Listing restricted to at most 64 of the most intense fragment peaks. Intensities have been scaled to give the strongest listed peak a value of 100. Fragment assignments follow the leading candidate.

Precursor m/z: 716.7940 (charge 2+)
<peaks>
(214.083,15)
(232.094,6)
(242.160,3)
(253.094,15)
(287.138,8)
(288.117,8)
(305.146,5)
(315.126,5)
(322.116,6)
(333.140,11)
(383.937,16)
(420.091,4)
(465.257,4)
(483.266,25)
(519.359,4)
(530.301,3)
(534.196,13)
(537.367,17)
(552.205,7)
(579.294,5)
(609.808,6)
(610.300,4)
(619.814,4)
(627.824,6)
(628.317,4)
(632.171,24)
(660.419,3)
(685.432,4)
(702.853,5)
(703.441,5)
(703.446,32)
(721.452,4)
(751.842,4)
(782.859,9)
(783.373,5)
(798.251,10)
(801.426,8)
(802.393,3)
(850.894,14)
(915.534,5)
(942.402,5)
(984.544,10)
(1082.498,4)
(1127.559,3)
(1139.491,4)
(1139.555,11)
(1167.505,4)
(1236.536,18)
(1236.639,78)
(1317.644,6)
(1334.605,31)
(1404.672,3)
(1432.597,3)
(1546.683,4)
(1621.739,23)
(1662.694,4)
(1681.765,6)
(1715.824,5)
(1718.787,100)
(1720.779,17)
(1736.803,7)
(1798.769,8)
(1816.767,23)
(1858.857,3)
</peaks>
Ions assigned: 537.367 = y4, 253.094 = b2 +HD, 420.091 = b3 +S[+79.9663], 632.171 = b5 +PD, 519.359 = y4-H2O, 703.441 = y6-H3PO4, 322.116 = b3-H3PO4, 534.196 = b5-H3PO4, 798.251 = b7-H3PO4, 1432.597 = prec
Leading candidate: HDS[+79.9663]PDPS[+79.9663]PPR[+6.0201]R[+6.0201]
Estimated confidence: 90%
Also possible: none
Mods: phosphorylation on S3, phosphorylation on S7, a heavy SILAC label on R10 and a heavy SILAC label on R11; Molecular formula: C40[13C]12H83N19O24P2; Error: -0.1 ppm; Intensity explained: 14%; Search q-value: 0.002; Protein: BUD13 homolog (BUD13, Q9BRD0); Taxon: Homo sapiens

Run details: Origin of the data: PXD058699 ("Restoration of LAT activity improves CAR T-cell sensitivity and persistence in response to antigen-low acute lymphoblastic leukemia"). Biological source: Homo sapiens. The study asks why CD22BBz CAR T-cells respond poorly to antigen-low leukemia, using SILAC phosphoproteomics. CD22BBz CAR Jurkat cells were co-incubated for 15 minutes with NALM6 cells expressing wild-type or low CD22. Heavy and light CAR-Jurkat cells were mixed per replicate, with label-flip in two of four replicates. For digestion, trypsin was used. Source instrument: Q Exactive HF-X. Where isotope peaks gave a fragment's charge, it was converted to its singly charged m/z.